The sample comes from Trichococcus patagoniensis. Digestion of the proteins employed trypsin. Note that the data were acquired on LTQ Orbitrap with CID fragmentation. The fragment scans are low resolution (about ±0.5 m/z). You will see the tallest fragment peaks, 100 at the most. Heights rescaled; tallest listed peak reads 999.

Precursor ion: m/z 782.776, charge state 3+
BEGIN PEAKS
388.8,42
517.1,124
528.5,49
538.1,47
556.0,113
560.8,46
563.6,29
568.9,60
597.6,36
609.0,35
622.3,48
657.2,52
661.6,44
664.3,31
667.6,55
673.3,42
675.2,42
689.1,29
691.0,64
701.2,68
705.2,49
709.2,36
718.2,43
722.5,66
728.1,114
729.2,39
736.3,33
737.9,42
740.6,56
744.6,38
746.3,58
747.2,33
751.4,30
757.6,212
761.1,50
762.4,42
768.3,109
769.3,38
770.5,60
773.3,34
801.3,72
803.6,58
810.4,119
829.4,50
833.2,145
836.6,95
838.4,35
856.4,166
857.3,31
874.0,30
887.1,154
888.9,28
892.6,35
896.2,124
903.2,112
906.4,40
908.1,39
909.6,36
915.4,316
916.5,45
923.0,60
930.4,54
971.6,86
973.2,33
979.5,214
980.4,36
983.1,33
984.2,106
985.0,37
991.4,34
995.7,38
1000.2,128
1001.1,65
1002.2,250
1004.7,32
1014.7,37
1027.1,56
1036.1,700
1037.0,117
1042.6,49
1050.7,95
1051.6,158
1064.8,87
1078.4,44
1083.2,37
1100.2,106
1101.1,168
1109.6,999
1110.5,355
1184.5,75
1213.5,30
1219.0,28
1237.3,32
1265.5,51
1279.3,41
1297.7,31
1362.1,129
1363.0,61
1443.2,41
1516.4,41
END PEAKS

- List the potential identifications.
  KFAGIGDTIVC(cam)TVKQATPGGVVK
ID confidence: 0.99
Not ruled out: none close

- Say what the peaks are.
  556.0 → y6
657.2 → y7
728.1 → y8
856.4 → y9
984.2 → y10
1184.5 → y12
829.4 → y16^2
915.4 → y18^2
971.6 → y19^2
1000.2 → y20^2
1036.1 → y21^2
1109.6 → y22^2
517.1 → b5
689.1 → b7
903.2 → b9
1002.2 → b10
896.2 → b17^2
1050.7 → b21^2
836.6 → b16-17^2 or b16-18^2
1100.2 → b22^2 or y22-18^2
729.2 → y8 iso1
857.3 → y9 iso1
985.0 → y10 iso1

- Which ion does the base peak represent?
  m/z 1109.6 is assigned as y22^2, that is, the last 22 residues (FAGIGDTIVCTVKQATPGGVVK), charge 2+.

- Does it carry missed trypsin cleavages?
  Cleavage did not occur after K1 and K14; the total is 2.

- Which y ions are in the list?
  y6, y7, y8, y9, y10, y12, y16, y18, y19, y20, y21 and y22.